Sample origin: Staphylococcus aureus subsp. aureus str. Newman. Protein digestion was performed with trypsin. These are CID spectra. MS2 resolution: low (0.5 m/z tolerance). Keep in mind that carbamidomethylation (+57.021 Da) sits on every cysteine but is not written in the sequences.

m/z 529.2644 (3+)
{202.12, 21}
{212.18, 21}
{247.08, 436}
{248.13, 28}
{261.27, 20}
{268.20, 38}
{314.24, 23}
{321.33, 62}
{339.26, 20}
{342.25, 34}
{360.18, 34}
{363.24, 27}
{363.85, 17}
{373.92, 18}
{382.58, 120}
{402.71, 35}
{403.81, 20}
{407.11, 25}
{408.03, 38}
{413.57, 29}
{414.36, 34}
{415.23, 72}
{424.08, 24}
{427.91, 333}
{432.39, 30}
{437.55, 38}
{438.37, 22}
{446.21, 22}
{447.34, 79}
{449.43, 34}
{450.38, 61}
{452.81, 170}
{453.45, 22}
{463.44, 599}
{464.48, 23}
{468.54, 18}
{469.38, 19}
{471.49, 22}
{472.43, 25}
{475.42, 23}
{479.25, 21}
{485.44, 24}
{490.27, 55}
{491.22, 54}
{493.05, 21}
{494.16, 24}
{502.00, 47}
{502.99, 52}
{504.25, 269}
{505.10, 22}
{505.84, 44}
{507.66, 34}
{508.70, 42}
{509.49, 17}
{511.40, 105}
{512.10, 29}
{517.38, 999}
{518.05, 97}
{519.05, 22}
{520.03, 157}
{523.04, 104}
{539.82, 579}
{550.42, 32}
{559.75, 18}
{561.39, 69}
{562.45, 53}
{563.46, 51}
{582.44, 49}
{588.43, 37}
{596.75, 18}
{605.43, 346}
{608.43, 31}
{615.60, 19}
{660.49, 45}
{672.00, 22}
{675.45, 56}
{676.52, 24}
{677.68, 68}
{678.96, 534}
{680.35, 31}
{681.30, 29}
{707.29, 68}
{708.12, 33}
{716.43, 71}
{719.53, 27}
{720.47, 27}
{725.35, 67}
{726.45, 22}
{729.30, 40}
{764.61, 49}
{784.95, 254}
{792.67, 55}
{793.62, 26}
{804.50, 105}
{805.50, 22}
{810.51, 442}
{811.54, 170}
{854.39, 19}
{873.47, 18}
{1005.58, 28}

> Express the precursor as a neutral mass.
By the relation M = (m/z − 1.00728) × 3, M is 1584.771 Da.

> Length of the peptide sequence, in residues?
13 amino acid residues.

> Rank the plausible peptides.
QTFMANESNIER(+10)K(+8)
Conf.: 99%

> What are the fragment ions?
a2 202.12 | y2 321.33 | y6^2+ 382.58 | y3 450.38 | y8^2+ 504.25 | y9^2+ 539.82 | y10^2+ 605.43 | y11^2+ 678.96

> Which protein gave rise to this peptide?
Large ribosomal subunit protein uL13 (rplM, A6QJ60), residues 3 to 15.